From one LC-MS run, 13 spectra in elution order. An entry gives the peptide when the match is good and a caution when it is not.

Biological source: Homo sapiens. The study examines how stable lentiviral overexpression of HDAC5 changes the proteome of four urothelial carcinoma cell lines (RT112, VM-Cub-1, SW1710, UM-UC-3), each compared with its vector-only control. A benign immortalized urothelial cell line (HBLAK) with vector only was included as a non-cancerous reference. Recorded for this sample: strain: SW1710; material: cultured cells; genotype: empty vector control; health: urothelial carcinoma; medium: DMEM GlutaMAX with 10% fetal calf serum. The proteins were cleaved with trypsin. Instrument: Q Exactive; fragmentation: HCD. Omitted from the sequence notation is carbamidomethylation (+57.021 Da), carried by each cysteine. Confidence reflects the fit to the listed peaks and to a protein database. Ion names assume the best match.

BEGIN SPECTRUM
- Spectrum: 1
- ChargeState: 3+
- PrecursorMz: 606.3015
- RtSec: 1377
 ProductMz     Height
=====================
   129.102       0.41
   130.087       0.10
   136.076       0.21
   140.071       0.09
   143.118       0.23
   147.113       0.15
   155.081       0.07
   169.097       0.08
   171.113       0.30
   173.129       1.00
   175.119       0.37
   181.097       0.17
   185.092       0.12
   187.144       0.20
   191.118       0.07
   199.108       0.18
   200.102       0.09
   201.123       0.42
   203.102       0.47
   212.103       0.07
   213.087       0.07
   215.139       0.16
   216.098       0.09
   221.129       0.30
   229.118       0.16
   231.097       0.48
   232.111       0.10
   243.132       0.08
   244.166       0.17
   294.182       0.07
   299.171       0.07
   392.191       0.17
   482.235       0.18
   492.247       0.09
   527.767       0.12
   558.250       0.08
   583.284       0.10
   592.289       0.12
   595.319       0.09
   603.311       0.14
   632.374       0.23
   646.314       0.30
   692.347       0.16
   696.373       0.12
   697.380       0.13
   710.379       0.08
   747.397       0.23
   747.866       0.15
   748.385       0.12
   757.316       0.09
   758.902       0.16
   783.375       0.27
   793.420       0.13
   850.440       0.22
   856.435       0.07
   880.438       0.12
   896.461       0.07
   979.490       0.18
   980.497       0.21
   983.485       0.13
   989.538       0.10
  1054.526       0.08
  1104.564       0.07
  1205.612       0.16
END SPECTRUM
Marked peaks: 175.119 (y1+), 646.314 (y12++), 229.118 (b2+), 783.375 (b7+), 896.461 (b8+), 983.485 (b9+), 1054.526 (b10+), 201.123 (a2+)
Best candidate: VEISPEQLSAASTEAER
P(correct): 90%
Cleavages seen: 7 of 16
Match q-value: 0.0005
Precursor neutral mass: 1815.883 Da

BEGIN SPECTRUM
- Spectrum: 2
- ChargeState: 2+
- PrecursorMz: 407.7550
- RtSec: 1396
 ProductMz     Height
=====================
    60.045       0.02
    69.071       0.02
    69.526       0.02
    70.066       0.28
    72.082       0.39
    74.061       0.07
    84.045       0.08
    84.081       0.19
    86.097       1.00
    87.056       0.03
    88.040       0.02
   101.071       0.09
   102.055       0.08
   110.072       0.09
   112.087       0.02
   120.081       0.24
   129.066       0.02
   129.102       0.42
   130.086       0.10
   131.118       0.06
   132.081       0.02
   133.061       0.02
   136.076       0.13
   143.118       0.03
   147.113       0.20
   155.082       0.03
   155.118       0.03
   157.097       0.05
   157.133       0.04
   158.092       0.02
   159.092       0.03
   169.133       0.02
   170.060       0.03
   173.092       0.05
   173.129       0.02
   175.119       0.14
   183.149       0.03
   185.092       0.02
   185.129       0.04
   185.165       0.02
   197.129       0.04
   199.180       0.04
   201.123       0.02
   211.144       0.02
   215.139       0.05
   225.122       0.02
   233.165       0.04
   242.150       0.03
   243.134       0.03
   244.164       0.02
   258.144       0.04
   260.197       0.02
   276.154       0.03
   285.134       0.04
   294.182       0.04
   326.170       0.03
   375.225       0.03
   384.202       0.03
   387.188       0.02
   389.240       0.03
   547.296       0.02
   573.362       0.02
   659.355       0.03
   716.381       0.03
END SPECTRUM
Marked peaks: 147.113 (y1+), 276.154 (y2+), 389.240 (y3+), 573.362 (y5+), 242.150 (b2+), 129.102 (y1-H2O+), 130.086 (y1-NH3+), 258.144 (y2-H2O+), 225.122 (b2-NH3+), 84.045 (imm. E-H2O), 84.081 (imm. K-NH3), 86.097 (imm. L/I), 101.071 (imm. Q), 102.055 (imm. E)
Best candidate: LQALLEK
P(correct): 30%
Could also be: QLAIELK (15%)
More than one peptide fits the precursor and some of the fragments.
Precursor neutral mass: 813.495 Da

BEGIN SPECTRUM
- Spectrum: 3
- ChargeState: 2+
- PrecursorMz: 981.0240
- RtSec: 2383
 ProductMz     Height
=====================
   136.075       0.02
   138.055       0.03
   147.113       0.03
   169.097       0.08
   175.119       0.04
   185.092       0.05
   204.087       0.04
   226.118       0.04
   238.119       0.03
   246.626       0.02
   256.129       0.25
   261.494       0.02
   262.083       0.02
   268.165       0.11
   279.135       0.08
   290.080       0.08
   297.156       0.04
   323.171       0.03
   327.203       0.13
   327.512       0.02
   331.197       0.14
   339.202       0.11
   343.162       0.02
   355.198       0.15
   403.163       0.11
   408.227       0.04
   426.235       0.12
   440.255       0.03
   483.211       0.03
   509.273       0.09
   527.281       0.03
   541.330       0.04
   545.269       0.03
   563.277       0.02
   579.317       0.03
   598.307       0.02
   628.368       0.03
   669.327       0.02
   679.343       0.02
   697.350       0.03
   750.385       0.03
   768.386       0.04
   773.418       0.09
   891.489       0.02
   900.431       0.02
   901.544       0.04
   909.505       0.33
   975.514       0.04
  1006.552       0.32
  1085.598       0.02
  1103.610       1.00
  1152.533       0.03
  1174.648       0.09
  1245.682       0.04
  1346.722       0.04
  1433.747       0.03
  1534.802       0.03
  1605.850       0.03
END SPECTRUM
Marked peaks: no assignments
Best candidate: not identified
Precursor neutral mass: 1960.033 Da

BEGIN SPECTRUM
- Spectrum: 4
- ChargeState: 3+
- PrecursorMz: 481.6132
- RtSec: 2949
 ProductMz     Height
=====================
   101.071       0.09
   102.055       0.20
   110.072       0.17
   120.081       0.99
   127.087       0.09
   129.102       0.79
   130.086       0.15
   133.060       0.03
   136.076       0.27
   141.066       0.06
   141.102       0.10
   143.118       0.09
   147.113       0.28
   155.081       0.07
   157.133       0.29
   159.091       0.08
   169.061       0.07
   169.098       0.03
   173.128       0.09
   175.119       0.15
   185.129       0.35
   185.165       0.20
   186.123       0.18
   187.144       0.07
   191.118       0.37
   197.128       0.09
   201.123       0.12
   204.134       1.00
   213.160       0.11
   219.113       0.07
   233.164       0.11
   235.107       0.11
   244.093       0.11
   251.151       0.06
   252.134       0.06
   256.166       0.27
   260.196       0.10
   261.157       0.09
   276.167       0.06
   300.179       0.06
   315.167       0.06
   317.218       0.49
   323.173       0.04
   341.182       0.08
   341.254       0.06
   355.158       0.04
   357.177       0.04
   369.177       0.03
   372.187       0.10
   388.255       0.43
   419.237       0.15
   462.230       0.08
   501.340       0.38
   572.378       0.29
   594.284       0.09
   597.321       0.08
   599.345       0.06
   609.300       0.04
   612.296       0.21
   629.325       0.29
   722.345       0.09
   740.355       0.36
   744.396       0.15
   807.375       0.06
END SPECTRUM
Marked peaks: 147.113 (y1+), 204.134 (y2+), 317.218 (y3+), 388.255 (y4+), 501.340 (y5+), 572.378 (y6+), 129.102 (y1-H2O+), 130.086 (y1-NH3+), 186.123 (y2-H2O+), 169.061 (b2-H2O+), 369.177 (b4-H2O+), 612.296 (b6-H2O+), 740.355 (b7-H2O+), 102.055 (a1+), 256.166 (int(ALA)), 357.177 (int(DQL)), 372.187 (int(KDQ)), 101.071 (imm. Q)
Best candidate: EGSLKDQLALAIGK
P(correct): 90%
Cleavages seen: 6 of 13
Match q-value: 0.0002
Precursor neutral mass: 1441.818 Da

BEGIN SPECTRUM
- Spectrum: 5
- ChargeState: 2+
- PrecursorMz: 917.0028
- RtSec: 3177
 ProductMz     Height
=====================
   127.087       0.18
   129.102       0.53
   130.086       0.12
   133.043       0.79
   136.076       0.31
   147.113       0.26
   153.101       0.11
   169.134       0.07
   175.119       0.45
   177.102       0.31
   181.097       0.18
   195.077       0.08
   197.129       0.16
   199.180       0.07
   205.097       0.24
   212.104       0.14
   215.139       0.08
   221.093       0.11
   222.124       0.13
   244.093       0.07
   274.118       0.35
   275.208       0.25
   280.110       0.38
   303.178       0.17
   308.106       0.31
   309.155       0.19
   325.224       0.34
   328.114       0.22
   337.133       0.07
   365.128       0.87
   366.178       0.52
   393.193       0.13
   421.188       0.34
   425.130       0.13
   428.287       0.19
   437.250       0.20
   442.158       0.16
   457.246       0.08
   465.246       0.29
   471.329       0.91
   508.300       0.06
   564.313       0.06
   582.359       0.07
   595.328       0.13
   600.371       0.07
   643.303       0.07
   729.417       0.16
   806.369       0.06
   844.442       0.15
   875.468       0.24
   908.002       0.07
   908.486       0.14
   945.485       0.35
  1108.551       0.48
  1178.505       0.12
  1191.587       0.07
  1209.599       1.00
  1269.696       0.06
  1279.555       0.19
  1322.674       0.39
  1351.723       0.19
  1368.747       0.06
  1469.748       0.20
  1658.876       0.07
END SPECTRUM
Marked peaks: no assignments
Best candidate: none found
Precursor neutral mass: 1831.991 Da
Seems to contain ions of: GFCFITYTDEEPVKK, charge 2, m/z 917.44; its peaks: 147.113 (y1+), 205.097 (b2+), 275.208 (y2+), 365.128 (b3+), 471.329 (y4+), 600.371 (y5+), 729.417 (y6+), 844.442 (y7+), 945.485 (y8+), 1108.551 (y9+), 1209.599 (y10+), 1469.748 (y12+)

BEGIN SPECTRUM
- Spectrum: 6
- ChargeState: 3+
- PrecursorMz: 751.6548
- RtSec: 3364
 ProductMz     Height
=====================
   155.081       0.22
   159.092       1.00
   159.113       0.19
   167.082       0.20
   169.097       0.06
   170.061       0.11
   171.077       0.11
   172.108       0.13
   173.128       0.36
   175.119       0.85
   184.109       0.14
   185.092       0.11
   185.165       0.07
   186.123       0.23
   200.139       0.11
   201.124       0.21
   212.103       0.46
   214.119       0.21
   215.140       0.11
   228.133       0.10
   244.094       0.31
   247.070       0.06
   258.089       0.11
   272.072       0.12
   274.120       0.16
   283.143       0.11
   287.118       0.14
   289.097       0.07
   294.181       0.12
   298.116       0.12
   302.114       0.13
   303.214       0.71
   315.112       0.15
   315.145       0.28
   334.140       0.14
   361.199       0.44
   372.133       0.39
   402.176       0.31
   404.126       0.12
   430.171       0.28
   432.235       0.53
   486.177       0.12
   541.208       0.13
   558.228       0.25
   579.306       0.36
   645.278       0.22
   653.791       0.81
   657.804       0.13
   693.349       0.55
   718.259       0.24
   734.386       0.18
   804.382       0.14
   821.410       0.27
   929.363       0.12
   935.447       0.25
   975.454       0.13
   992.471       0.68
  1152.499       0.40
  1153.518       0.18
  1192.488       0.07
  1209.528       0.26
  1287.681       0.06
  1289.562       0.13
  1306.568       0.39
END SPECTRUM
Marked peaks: no assignments
Best candidate: unknown
Precursor neutral mass: 2251.943 Da

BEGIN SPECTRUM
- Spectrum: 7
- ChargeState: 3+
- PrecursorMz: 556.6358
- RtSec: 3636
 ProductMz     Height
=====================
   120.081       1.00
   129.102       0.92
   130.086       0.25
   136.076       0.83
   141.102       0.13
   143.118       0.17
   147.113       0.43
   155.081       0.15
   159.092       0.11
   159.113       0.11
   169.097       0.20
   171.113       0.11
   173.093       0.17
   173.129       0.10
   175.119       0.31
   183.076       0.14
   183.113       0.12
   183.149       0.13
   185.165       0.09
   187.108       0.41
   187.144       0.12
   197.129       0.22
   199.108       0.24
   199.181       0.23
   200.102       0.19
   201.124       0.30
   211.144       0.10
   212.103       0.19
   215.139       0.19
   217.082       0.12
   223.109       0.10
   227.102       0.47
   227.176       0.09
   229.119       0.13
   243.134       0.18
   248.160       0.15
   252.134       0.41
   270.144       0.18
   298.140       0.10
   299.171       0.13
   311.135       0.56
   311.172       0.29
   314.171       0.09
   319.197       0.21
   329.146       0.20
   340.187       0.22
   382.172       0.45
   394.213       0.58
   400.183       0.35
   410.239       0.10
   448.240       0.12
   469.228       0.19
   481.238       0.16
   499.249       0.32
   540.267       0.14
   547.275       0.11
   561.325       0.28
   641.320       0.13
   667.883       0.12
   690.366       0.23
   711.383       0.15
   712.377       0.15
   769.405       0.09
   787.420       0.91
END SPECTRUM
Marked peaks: 147.113 (y1+), 248.160 (y2+), 319.197 (y3+), 448.240 (y4+), 561.325 (y5+), 690.366 (y6+), 787.420 (y7+), 394.213 (y7++), 329.146 (b3+), 400.183 (b4+), 499.249 (b5+), 129.102 (y1-H2O+), 130.086 (y1-NH3+), 769.405 (y7-H2O+), 183.076 (b2-H2O+), 311.135 (b3-H2O+), 382.172 (b4-H2O+), 481.238 (b5-H2O+), 173.093 (a2+), 252.134 (int(PAT-H2O)), 270.144 (int(PAT)), 299.171 (int(QAV)), 314.171 (int(LEA)), 340.187 (int(LPE)), 469.228 (int(PELE)), 540.267 (int(PELEA))
Best candidate: EAQAVPATLPELEATK
P(correct): 99%
Cleavages seen: 10 of 15
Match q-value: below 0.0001
Precursor neutral mass: 1666.886 Da

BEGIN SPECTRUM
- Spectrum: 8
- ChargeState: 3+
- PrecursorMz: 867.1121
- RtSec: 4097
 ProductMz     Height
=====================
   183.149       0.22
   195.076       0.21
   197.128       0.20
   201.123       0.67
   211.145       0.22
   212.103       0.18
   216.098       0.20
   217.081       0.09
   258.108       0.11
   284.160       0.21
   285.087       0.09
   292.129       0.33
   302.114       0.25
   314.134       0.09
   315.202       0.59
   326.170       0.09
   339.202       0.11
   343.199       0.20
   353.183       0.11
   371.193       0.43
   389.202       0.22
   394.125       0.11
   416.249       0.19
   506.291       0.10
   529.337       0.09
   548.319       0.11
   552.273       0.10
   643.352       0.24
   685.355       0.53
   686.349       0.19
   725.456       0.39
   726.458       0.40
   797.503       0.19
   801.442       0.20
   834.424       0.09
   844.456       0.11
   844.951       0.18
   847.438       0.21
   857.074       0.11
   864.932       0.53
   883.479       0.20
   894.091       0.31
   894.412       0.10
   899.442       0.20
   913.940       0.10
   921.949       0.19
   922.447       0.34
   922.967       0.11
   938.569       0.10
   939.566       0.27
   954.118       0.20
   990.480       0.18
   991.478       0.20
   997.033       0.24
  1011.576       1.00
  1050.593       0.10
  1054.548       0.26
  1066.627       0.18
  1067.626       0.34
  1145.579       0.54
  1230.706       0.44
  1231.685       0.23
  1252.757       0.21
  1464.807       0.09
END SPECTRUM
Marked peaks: no assignments
Best candidate: unidentified
Precursor neutral mass: 2598.314 Da
Seems to contain ions of: ISSTLYQAAAPVLTPAK, charge 2, m/z 865.99; its peaks: 201.123 (b2+), 315.202 (y3+), 389.202 (b4+), 416.249 (y4+), 529.337 (y5+), 725.456 (y7+), 938.569 (y10+), 1066.627 (y11+)

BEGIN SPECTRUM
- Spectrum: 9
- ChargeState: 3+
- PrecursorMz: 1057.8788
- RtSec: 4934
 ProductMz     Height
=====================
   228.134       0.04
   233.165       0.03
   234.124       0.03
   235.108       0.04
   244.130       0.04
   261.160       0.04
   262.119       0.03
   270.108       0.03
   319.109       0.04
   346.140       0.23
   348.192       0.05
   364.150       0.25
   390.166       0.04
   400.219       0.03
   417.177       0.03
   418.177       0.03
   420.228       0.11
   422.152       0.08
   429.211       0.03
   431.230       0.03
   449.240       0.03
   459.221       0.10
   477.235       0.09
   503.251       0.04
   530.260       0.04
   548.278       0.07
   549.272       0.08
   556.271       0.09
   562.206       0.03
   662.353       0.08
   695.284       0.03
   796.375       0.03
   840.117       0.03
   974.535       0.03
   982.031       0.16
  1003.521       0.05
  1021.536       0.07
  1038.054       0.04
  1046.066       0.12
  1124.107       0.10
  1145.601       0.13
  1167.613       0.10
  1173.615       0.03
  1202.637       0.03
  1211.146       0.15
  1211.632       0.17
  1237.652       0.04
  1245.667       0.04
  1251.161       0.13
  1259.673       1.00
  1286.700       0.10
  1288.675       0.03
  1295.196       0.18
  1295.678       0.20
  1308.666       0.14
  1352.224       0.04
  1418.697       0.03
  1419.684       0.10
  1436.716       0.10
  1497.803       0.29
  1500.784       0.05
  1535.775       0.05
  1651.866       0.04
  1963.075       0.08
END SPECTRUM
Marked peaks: no assignments
Best candidate: no peptide assigned
Precursor neutral mass: 3170.615 Da

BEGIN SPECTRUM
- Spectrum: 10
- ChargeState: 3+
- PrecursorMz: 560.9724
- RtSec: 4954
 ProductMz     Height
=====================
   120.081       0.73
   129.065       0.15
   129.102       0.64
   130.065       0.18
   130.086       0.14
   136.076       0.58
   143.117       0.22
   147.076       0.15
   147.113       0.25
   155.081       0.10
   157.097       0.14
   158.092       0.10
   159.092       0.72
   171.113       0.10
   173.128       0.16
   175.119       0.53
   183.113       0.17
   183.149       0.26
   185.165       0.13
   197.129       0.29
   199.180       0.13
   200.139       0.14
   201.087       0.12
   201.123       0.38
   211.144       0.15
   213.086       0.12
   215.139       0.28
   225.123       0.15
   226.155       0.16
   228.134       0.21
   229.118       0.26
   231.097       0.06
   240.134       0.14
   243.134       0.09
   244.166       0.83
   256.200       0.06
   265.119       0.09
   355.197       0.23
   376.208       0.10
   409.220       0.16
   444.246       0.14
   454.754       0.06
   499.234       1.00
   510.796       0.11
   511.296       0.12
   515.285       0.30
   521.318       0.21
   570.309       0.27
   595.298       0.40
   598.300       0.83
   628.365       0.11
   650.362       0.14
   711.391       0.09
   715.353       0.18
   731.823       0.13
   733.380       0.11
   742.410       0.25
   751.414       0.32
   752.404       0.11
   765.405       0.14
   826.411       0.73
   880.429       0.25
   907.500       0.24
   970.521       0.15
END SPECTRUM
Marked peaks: 175.119 (y1+), 225.123 (b2+), 595.298 (b5+), 751.414 (b6+), 376.208 (b6++), 907.500 (b7+), 510.796 (b8++), 158.092 (y1-NH3+), 197.129 (a2+), 511.296 (b8++ M+1)
Best candidate: (pyro)-QLQELRRLEEEVR
P(correct): 60%
Precursor neutral mass: 1679.895 Da

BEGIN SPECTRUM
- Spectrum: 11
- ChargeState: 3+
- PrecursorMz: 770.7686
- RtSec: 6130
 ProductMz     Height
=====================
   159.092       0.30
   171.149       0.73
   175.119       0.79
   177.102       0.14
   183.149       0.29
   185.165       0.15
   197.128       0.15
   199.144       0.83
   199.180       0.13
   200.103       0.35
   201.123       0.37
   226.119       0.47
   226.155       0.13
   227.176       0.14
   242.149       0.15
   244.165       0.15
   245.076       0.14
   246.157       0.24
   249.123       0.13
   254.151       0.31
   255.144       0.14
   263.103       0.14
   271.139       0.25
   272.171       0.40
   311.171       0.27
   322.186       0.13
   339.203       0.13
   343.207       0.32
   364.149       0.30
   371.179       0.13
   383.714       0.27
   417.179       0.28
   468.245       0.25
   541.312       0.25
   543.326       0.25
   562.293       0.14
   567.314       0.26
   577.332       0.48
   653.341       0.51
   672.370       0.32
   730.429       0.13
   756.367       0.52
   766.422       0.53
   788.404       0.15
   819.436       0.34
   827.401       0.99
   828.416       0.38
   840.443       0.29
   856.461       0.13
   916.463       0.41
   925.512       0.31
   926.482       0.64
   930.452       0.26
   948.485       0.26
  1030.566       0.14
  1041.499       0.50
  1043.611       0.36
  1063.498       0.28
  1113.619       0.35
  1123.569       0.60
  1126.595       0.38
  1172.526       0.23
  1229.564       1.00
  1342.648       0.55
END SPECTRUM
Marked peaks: 577.332 (y5+), 653.341 (b6+), 766.422 (b7+), 383.714 (b7++), 1123.569 (b10+), 562.293 (b10++)
Best candidate: RPEAAQLLEDVQAALKPFSVK
P(correct): 60%
Precursor neutral mass: 2309.284 Da

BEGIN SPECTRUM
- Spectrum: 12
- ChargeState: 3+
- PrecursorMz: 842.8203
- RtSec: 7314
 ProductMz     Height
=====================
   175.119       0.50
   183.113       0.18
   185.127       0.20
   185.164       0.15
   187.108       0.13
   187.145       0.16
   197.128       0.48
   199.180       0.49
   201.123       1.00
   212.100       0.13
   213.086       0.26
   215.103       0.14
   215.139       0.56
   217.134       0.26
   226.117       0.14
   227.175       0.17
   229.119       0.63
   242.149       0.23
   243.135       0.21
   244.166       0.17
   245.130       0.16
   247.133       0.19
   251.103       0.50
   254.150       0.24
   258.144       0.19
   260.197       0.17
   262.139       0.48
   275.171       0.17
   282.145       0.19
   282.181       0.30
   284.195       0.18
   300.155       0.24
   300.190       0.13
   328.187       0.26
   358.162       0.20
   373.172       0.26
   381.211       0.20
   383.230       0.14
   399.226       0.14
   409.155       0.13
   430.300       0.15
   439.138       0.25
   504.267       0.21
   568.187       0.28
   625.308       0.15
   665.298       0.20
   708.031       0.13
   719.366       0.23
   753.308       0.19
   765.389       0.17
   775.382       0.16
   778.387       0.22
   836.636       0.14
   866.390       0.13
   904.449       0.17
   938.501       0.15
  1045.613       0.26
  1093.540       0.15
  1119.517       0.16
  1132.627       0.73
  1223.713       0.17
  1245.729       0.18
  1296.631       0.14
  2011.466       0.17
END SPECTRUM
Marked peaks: no assignments
Best candidate: unidentified
Precursor neutral mass: 2525.439 Da

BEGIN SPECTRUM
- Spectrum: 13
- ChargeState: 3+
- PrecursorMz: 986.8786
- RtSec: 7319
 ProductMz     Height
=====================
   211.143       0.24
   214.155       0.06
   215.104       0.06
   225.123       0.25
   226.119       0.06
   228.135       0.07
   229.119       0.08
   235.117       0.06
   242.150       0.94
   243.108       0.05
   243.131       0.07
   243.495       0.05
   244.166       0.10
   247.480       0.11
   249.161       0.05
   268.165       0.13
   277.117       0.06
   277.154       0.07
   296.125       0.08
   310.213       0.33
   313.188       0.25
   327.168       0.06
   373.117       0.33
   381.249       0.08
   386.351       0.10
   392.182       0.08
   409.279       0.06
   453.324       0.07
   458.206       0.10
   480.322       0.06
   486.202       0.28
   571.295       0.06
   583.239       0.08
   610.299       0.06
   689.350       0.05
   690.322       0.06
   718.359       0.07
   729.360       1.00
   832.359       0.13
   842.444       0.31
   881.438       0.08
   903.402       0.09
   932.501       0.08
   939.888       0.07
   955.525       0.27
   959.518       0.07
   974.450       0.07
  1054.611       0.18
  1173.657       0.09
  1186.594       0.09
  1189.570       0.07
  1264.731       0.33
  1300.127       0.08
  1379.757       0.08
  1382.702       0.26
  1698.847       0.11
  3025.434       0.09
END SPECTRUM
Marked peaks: 244.166 (y2+), 729.360 (y6+), 842.444 (y7+), 955.525 (y8+), 1264.731 (y11+), 1379.757 (y12+), 242.150 (b2+), 313.188 (b3+), 225.123 (b2-NH3+), 214.155 (a2+), 211.143 (int(PI)), 229.119 (int(DL)), 235.117 (int(PH)), 268.165 (int(APV)), 310.213 (int(PVL)), 373.117 (int(PCD)), 381.249 (int(APVL)), 409.279 (int(PVLV)), 486.202 (int(LPCD))
Best candidate: LQAPVLVAAPHSTFFDPIVLLPCDLPK
P(correct): 90%
Cleavages seen: 8 of 26
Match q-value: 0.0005
Precursor neutral mass: 2957.614 Da